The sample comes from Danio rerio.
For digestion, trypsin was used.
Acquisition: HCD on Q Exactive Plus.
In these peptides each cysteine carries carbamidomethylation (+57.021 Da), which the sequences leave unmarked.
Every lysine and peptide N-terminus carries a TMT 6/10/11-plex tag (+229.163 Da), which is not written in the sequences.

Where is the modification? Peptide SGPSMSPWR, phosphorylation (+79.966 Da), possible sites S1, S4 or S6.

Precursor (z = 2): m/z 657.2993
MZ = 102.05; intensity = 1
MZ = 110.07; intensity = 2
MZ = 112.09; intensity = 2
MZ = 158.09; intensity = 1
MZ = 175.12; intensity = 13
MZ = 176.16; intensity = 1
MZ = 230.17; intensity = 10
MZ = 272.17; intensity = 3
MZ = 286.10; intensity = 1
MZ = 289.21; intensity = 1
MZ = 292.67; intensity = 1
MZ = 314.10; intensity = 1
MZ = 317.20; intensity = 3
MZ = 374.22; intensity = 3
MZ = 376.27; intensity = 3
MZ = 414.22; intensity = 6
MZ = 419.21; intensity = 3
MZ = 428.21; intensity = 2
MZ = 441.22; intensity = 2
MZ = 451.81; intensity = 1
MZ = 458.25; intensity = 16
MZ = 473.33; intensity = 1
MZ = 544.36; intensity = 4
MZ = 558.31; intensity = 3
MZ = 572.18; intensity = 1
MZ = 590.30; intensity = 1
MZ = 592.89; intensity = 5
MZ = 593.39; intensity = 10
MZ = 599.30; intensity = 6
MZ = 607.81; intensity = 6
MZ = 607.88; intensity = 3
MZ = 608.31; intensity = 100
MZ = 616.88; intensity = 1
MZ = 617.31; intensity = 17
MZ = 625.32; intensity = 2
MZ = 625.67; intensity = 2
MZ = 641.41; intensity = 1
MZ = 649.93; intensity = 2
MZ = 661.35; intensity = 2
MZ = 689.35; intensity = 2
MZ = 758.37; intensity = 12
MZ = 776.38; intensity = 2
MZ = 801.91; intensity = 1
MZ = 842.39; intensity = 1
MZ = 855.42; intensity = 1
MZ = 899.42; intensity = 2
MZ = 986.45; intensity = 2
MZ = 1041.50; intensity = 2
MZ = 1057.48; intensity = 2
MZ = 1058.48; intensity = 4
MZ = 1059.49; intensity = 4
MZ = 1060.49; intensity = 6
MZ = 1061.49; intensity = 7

Modification site S6, peptide SGPSMS[Phospho]PWR. The ion evidence from b4 at 558.31 and b5 at 689.35 matches a modified S6 and not a modification on S4. ion(s): b1 at 317.20, b2 at 374.22 and b4 at 558.31 | fits: S6 | does not fit: S1.

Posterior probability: 0.99
Interpreted peaks:
175.12  y1
458.25  y3
317.20  b1
374.22  b2
558.31  b4
689.35  b5
158.09  y1-NH3
441.22  y3-NH3
842.39  y7-H3PO4
899.42  y8-H3PO4
758.37  b6-H3PO4
855.42  b7-H3PO4
1041.50  b8-H3PO4
289.21  a1
661.35  a5
608.31  precursor-H3PO4++
112.09  imm. R-NH3
230.17  whole tag